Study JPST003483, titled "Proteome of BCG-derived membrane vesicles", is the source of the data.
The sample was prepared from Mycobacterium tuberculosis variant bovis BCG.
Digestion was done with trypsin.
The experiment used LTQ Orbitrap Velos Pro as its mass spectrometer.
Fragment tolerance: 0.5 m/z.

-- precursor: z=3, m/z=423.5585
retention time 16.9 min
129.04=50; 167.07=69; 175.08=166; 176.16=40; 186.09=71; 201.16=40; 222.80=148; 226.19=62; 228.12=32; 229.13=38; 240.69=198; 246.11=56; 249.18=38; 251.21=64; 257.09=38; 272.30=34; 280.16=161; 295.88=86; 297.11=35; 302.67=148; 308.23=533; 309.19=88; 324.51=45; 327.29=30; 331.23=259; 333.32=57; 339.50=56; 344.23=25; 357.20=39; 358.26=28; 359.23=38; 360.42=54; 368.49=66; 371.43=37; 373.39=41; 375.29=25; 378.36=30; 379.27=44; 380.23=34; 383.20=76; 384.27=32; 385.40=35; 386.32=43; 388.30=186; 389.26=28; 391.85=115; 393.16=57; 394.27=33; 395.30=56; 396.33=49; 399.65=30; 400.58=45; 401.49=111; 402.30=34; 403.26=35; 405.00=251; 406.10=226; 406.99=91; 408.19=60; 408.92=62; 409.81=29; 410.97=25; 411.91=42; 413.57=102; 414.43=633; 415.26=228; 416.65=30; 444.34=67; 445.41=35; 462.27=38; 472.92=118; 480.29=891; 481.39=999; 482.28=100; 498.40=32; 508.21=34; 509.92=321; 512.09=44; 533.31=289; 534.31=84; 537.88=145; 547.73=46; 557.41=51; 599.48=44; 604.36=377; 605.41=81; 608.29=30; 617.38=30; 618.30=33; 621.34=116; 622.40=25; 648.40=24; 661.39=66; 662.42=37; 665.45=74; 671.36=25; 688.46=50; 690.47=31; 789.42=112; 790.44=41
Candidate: H(cam)IPGAAGQPHAR
Probability: 0.55
Close rivals: (cam)-HIPGAAGQPHAR (0.35)
These differ only in where the modification sits.
Source protein: Haloalkane dehalogenase 1 (dhmA1, P9WMS3) | Protein's organism: Mycobacterium tuberculosis | Measured neutral mass: 1267.654 Da
Fragment matches for the first candidate: 175.08 y(1); 383.20 y(3); 480.29 y(4); 240.69 y(4)(2+); 608.29 y(5); 665.45 y(6); 481.39 y(10)(2+); 537.88 y(11)(2+); 308.23 b(2); 533.31 b(5); 604.36 b(6); 302.67 b(6)(2+); 661.39 b(7); 331.23 b(7)(2+); 789.42 b(8); 167.07 a(1); 280.16 a(2); 222.80 y(6)(3+) or b(4)-H2O(2+); 534.31 b(5) 13C; 605.41 b(6) 13C; 662.42 b(7) 13C